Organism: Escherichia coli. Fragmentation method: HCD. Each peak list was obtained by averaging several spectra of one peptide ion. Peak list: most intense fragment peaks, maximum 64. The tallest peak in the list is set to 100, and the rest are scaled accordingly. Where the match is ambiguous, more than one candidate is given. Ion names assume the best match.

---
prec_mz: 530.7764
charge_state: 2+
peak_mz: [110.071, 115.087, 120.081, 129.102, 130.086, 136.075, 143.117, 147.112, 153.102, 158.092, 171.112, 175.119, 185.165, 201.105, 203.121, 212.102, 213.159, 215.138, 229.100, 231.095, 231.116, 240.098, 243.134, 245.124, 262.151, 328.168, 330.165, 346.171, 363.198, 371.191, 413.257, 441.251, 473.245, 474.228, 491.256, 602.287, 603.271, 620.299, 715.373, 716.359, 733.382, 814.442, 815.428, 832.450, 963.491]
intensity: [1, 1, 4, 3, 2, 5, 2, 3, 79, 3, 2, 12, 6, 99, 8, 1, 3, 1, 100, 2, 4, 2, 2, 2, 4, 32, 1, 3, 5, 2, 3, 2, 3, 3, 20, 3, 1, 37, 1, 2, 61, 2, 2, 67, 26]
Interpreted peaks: 158.092 is y1-NH3, 175.119 is y1, 185.165 is VI-CO internal, 201.105 is a2, 203.121 is MV-CO internal, 213.159 is VI internal, 215.138 is IE-CO internal, 229.100 is b2, 231.116 is MV internal, 243.134 is IE internal, 245.124 is y2-NH3, 262.151 is y2, 328.168 is b3, 346.171 is y3-NH3, 363.198 is y3, 371.191 is IEQ internal, 413.257 is a4, 441.251 is b4, 473.245 is y4-H2O, 474.228 is y4-NH3, 491.256 is y4, 602.287 is y5-H2O, 603.271 is y5-NH3, 620.299 is y5, 715.373 is y6-H2O, 716.359 is y6-NH3, 733.382 is y6, 814.442 is y7-H2O, 815.428 is y7-NH3, 832.450 is y7, 963.491 is y8
Proposed sequence: PMVIEQTSR
Chance of being right: 99%
Elemental formula: C44H77N13O15S | Monoisotopic mass: 1059.5383 Da | Share of listed intensity explained: 83% | Order not fixed by the main ion series: none